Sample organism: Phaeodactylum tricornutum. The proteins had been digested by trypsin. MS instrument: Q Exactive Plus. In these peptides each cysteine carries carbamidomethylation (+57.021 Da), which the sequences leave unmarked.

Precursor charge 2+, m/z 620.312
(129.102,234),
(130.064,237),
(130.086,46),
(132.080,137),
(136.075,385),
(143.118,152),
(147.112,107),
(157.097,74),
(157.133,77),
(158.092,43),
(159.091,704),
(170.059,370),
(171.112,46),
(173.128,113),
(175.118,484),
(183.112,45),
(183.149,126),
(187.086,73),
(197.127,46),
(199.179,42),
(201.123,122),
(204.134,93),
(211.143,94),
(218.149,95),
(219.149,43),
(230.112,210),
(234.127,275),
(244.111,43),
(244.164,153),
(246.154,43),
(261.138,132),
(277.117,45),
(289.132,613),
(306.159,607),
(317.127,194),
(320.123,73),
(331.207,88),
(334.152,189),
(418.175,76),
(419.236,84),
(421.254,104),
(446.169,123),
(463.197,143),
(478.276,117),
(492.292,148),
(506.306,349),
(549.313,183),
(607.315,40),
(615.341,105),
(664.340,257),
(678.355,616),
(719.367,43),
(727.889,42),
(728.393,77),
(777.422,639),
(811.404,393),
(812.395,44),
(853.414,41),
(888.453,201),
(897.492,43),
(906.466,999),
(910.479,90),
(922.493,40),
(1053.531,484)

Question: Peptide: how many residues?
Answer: The peptide has 10 residues.

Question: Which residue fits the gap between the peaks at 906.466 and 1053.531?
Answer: The two peaks differ by 147.065; this matches phenylalanine (F), residue mass 147.068.

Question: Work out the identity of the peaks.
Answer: int. VG-CO 129.10, int. VG 157.10, y1-NH3 158.09, imm W 159.09, y1 175.12, y2 246.15, int. FE 277.12, a2 306.16, int. GDF 320.12, b2 334.15, b3 463.20, y4 506.31, y6 678.36, y7 777.42, y8-H2O 888.45, y8 906.47, y9 1053.53

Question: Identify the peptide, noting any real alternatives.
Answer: WFEVGDFLAR (prob. 0.99)

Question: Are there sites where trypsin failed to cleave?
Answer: Missed sites: 0.

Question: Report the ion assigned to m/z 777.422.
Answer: At m/z 777.422 the ion is y7, which denotes the last 7 residues (VGDFLAR), charge 1+.

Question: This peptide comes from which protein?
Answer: DUF6824 domain-containing protein (PTTT1_LOCUS43910, A0A8J9T456), residues 114 to 123 (other genes whose proteins hold it: 1).